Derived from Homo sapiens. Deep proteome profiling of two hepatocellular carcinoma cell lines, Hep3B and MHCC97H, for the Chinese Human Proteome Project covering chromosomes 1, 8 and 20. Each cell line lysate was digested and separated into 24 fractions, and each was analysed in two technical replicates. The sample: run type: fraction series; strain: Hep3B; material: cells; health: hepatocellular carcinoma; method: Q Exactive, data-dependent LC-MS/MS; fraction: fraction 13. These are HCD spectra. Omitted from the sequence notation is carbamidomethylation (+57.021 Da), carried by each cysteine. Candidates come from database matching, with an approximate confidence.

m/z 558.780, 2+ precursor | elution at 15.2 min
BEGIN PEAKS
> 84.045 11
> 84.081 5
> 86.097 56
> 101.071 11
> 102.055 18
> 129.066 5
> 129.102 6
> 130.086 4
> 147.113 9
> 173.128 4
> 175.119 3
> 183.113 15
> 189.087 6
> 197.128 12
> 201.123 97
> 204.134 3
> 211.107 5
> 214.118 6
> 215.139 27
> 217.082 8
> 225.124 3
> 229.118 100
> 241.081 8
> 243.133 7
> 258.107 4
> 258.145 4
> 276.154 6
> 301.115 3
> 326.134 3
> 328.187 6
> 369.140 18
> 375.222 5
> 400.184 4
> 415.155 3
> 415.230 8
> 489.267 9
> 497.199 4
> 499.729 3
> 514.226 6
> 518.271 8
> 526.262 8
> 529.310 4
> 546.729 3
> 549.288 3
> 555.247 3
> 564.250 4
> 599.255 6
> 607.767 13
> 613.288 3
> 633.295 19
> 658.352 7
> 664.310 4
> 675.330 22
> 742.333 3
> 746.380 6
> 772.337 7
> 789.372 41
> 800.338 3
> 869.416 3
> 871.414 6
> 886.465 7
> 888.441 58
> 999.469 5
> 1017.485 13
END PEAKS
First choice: VEVNGENVEK
P(correct): 0.99
Matched intensity: 58%
Bonds covered: 8 of 9
Protein's organism: Homo sapiens
Observed mass: 1115.545 Da
Residues the ladder does not order: G5-E6
Matched peaks:
b2: 229.118
a2: 201.123
y8: 888.441
y7: 789.372
y6: 675.330
imm E: 102.055
y9: 1017.485
imm E-H2O: 84.045
y1: 147.113
y4: 489.267
b3: 328.187
y2: 276.154
y1-H2O: 129.102
y8-NH3: 871.414
int VN: 214.118
b2-H2O: 211.107
y3: 375.222
y9-H2O: 999.469
imm K-NH3: 84.081
y2-H2O: 258.145
y1-NH3: 130.086
int EVNG: 400.184
int NGE: 301.115
b7: 742.333
int NGEN: 415.155